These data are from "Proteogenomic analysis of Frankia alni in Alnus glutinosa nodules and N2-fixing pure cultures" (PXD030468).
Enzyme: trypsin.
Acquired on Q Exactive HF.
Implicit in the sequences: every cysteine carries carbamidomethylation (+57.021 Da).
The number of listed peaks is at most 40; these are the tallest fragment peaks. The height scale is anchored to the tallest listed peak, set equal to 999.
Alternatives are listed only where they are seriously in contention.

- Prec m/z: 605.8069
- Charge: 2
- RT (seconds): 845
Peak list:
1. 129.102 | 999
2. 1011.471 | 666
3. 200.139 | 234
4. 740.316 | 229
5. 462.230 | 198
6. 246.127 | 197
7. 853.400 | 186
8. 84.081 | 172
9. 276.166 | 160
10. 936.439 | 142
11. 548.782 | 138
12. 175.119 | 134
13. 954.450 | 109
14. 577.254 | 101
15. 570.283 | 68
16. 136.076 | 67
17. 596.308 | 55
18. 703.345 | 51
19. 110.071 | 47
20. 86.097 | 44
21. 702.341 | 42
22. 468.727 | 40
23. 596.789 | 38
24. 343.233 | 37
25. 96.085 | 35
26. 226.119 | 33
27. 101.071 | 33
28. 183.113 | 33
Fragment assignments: y1+ 175.119, y2+ 276.166, y4+ 462.230, y5+ 577.254, y6+ 740.316, y7+ 853.400, y8+ 954.450, y9+ 1011.471, y10++ 570.283, b2+ 200.139, y8-H2O+ 936.439, y8-H2O++ 468.727, b2-NH3+ 183.113, K-NH3 immonium 84.081, L/I immonium 86.097, Y immonium 136.076
Candidate: AKGTLYDGETR
Confidence: almost certain, 99%
PTMs: none
Chemical formula: C51H83N15O19
Theoretical neutral mass: 1209.5990 Da
Error: +0.2 ppm
Share of listed intensity explained: 60%
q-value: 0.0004
Stretches of unproven order: G8-E9